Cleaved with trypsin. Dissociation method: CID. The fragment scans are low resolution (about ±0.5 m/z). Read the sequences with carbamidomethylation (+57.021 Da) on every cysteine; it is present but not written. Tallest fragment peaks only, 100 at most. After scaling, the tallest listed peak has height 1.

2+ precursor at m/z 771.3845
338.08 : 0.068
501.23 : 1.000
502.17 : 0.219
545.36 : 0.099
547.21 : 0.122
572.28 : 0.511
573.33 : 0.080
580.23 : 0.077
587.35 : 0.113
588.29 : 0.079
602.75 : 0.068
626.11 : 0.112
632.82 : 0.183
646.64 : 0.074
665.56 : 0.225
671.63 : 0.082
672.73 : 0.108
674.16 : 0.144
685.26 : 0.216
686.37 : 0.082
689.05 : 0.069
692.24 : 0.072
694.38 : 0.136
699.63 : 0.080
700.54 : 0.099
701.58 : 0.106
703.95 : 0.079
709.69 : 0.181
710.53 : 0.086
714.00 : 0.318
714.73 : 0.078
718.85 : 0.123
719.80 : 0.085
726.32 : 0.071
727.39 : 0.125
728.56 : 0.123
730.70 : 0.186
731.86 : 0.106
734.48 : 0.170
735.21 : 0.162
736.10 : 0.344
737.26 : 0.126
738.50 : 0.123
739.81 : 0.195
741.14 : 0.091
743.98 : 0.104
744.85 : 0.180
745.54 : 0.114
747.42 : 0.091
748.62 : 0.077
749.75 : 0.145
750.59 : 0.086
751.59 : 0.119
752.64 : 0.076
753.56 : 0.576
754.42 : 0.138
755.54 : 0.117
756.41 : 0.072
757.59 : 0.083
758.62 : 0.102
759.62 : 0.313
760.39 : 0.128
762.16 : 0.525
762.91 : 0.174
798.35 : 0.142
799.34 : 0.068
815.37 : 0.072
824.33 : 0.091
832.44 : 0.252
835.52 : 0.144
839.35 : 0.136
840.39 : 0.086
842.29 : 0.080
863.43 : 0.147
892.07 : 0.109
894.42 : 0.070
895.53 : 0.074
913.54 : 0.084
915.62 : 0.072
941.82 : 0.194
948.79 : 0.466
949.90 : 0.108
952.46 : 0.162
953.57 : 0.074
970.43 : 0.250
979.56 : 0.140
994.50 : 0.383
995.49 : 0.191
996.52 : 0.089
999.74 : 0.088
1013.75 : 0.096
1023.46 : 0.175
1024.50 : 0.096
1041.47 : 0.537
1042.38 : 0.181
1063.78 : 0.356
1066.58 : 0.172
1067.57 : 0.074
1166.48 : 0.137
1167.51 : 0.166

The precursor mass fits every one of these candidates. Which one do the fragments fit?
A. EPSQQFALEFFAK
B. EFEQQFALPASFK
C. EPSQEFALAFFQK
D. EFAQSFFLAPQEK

Option D. The number of matched b and y ions is 1 for A, 0 for B, 2 for C and 9 for D.

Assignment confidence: confident, 99%
Annotated peaks: 501.23 y4+, 572.28 y5+, 685.26 y6+, 832.44 y7+, 979.56 y8+, 1066.58 y9+, 970.43 b8+, 1041.47 b9+, 815.37 y7-NH3+, 692.24 b6-H2O+, 839.35 b7-H2O+, 952.46 b8-H2O+, 1023.46 b9-H2O+, 762.16 prec-H2O++, 502.17 y4+ 13C, 573.33 y5+ 13C, 686.37 y6+ 13C, 840.39 b7-H2O+ 13C, 953.57 b8-H2O+ 13C, 1042.38 b9+ 13C, 1067.57 y9+ 13C